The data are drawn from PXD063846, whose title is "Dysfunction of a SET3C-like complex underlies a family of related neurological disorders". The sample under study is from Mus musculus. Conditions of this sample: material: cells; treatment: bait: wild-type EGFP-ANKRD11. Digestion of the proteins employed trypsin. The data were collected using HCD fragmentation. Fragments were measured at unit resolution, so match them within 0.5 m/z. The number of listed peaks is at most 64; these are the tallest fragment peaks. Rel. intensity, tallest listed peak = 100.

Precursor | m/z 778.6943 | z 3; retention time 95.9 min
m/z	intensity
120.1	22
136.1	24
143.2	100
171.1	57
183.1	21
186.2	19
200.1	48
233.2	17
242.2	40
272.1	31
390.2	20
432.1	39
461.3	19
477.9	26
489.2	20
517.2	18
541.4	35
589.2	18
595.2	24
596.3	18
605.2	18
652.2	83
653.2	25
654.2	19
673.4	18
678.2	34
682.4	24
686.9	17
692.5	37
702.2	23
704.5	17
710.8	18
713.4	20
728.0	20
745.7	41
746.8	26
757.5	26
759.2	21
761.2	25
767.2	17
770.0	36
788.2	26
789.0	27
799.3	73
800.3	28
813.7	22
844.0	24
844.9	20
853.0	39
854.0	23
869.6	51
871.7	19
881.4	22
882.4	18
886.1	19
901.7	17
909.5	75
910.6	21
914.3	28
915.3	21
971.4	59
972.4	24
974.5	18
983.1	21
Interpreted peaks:
272.1	y2
432.1	y3
595.2	y4
652.2	y5
799.3	y6
914.3	y7
971.4	y8
788.2	y12^2
853.0	y13^2
909.5	y14^2
983.1	y15^2
171.1	b2
242.2	b3
517.2	b5
682.4	b11^2
710.8	b12^2
673.4	b11-18^2
143.2	a2
489.2	a5
120.1	Imm-F
136.1	Imm-Y
653.2	y5 isotope
800.3	y6 isotope
915.3	y7 isotope
972.4	y8 isotope
Likeliest peptide: GIAQM[+15.9949]LEK[+57.0215]YQQGDFGYC[+57.0215]PR
Confidence: 70%
Other contenders: none in contention
Observed mass: 2333.061 Da